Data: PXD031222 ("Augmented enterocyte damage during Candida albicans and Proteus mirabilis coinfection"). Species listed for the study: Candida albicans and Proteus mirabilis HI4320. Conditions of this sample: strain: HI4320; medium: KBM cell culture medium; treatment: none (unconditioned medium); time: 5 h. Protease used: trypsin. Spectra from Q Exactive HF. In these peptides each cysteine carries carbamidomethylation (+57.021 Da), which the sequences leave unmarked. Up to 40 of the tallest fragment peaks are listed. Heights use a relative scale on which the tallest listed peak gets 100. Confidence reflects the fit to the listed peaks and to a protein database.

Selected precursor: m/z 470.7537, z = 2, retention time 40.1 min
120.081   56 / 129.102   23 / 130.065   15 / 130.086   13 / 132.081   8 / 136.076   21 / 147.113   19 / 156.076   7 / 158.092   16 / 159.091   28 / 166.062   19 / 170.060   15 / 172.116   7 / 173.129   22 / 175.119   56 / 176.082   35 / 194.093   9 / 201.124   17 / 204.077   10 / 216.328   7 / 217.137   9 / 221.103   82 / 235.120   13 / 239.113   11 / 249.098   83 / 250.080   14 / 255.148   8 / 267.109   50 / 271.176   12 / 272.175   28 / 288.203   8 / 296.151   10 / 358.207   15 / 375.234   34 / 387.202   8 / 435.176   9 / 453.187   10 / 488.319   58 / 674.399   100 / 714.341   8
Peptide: EHWISIR, almost certain
Backbone bonds with an ion: 5 of 6; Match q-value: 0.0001
Peak assignments:
120.081   56 [?] / 129.102   23 [?] / 130.065   15 [?] / 130.086   13 [?] / 132.081   8 [?] / 136.076   21 [?] / 147.113   19 [?] / 156.076   7 [?] / 158.092   16 [y1-NH3] / 159.091   28 [immonium W] / 166.062   19 [?] / 170.060   15 [?] / 172.116   7 [?] / 173.129   22 [internal IS-CO] / 175.119   56 [y1] / 176.082   35 [?] / 194.093   9 [?] / 201.124   17 [internal IS] / 204.077   10 [?] / 216.328   7 [?] / 217.137   9 [?] / 221.103   82 [?] / 235.120   13 [?] / 239.113   11 [a2] / 249.098   83 [b2-H2O] / 250.080   14 [?] / 255.148   8 [?] / 267.109   50 [b2] / 271.176   12 [y2-NH3] / 272.175   28 [?] / 288.203   8 [y2] / 296.151   10 [?] / 358.207   15 [y3-NH3] / 375.234   34 [y3] / 387.202   8 [internal WIS] / 435.176   9 [b3-H2O] / 453.187   10 [b3] / 488.319   58 [y4] / 674.399   100 [y5] / 714.341   8 [?]